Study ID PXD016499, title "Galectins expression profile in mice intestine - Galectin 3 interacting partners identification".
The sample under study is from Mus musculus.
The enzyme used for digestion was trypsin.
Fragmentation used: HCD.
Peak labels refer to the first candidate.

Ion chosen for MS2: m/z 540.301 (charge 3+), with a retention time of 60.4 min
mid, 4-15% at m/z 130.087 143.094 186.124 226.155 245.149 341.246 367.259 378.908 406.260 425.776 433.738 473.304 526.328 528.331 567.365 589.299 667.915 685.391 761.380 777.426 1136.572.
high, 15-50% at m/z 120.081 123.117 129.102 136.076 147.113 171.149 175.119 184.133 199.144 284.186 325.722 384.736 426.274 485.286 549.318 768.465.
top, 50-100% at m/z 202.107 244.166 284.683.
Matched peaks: {"147.11": "y1 +K", "244.17": "y2 +P", "589.30": "y5 +VMD", "1136.57": "y10", "199.14": "b2 +VV", "129.10": "y1-H2O", "130.09": "y1-NH3", "226.16": "y2-H2O", "171.15": "a2", "120.08": "imm. F"}
Top candidate: VVVGKTFDAIVMDPK (confidence 90%)
Mods: none
Elemental formula: C74H123N17O21S
Calculated mass: 1617.8800 Da
Share of listed intensity explained: 30%
Cleavages seen: 5 of 14
Protein match: Protein disulfide-isomerase A4 (Pdia4, P08003)
Species: Mus musculus